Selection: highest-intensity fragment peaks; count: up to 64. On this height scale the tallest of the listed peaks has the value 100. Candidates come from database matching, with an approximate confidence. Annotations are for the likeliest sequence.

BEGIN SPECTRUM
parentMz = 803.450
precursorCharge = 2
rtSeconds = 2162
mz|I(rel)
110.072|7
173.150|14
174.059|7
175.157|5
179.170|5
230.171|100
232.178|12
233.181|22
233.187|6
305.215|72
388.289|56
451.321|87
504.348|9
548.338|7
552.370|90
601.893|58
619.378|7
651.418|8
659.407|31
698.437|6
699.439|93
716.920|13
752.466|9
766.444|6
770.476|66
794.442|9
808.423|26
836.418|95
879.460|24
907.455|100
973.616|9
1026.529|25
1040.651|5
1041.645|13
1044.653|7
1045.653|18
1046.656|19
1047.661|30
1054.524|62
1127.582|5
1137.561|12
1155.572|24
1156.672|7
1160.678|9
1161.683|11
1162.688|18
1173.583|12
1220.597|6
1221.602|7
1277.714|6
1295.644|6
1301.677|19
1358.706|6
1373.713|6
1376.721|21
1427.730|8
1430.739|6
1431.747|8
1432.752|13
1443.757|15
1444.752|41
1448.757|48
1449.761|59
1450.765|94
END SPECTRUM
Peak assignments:
451.321	y1 +K[TMTpro]
552.370	y2 +T
699.439	y3 +F
770.476	y4 +A
601.893	y5^2+ +K[TMTpro]
659.407	y6^2+ +D
716.920	y7^2+ +D
174.059	b1 +[Acetyl]-M
836.418	b4 +DDK[TMTpro]
907.455	b5 +A
1054.524	b6 +F
1155.572	b7 +T
752.466	y4-H2O
1137.561	b7-H2O
808.423	a4
879.460	a5
1026.529	a6
1127.582	a7
794.442	parent-H2O^2+
504.348	int K[TMTpro]A
548.338	int DK[TMTpro]
619.378	int DK[TMTpro]A
651.418	int K[TMTpro]AF
766.444	int DK[TMTpro]AF
305.215	intact tag
Best hit: [Acetyl]-MDDK[TMTpro]AFTK[TMTpro]
Conf.: very strong
PTMs: acetylation on the N-terminus, a TMTpro tag on K4 and a TMTpro tag on K8
Calculated mass: 1604.8729 Da
Protein: Serine/threonine-protein phosphatase 2A catalytic subunit beta isoform (Ppp2cb, P62715)
Observed mass: 1604.885 Da

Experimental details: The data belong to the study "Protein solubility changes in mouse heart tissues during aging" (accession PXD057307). The origin of the sample is Mus musculus. Proteins were cut into peptides with trypsin. Measured on Q Exactive HF (HCD).